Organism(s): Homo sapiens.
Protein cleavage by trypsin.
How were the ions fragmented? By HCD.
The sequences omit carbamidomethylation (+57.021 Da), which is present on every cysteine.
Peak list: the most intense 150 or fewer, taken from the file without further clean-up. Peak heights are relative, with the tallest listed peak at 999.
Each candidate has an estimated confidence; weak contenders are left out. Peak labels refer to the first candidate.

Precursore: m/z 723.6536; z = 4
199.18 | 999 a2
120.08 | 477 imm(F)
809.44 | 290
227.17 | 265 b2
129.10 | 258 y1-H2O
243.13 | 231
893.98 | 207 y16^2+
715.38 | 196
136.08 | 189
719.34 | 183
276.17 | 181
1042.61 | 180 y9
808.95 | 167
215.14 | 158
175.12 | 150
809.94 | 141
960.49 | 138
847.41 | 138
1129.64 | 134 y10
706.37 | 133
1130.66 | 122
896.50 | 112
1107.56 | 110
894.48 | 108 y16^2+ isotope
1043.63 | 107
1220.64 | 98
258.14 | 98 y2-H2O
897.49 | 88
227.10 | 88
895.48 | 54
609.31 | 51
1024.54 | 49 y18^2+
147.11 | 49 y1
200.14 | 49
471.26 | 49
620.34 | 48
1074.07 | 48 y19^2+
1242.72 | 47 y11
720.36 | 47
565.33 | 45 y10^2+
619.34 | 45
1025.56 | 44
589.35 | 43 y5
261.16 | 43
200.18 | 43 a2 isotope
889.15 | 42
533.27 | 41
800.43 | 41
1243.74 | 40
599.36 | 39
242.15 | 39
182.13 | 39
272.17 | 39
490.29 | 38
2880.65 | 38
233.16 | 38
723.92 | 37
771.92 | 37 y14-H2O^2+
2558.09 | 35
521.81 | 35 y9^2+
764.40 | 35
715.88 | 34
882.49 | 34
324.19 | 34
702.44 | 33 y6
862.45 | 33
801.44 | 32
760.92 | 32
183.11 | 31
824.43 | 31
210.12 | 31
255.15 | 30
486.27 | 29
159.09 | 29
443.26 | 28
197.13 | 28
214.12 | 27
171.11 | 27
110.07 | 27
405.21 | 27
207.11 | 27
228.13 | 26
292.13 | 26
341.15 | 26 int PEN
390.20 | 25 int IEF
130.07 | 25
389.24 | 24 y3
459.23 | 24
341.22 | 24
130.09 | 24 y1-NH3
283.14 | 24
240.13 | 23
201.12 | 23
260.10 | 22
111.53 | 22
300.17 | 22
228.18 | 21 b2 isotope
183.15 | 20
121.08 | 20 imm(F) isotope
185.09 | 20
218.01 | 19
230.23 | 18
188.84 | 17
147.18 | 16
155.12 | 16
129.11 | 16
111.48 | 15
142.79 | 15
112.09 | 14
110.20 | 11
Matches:
1. LIIEFKVNFPENGFLSPDKLSLLEK at M+1 (prob. 90%)
Elemental formula: C137H216N30O38; Source protein: DnaJ homolog subfamily A member 1 (DNAJA1, P31689); Protein positions: 320-344; Organism: Homo sapiens; Neutral mass: 2890.585 Da (M+1 peak)